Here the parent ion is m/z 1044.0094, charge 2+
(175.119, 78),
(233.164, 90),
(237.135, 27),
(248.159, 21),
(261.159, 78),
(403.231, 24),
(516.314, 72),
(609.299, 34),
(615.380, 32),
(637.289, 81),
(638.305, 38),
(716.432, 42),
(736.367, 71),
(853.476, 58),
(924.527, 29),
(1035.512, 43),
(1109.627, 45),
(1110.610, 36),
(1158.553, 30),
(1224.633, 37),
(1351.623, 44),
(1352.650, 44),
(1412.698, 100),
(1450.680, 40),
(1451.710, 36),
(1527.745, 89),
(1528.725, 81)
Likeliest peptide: FLEGLDGMDNAAHTVLLDR [confident, 99%]
PTMs: none
Formula: C90H143N25O30S
Intensity explained: 45%
Species: Pseudomonas aeruginosa
Observed mass: 2086.004 Da
Annotation: y1 = 175.12, a2 = 233.16, b2 = 261.16, y3 = 403.23, y4 = 516.31, y5 = 615.38, y6 = 716.43, y8 = 924.53, precursor-NH3(2+) = 1035.51, y11 = 1224.63, y13 = 1412.70

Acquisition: Biological source: Pseudomonas aeruginosa PAO1. Cell pellets lysed in HEPES/SDS, benzonase, DTT/iodoacetamide, magnetic bead (SP3-like) clean-up, trypsin digestion; C18 nanoLC 240-min gradient on Q Exactive, DDA top10 and DIA 24 m/z windows. Experimental condition: material: cells; medium: M9 minimal medium; time: 16 h (mid-log phase). Proteins were digested with trypsin. The instrument in this experiment was Q Exactive.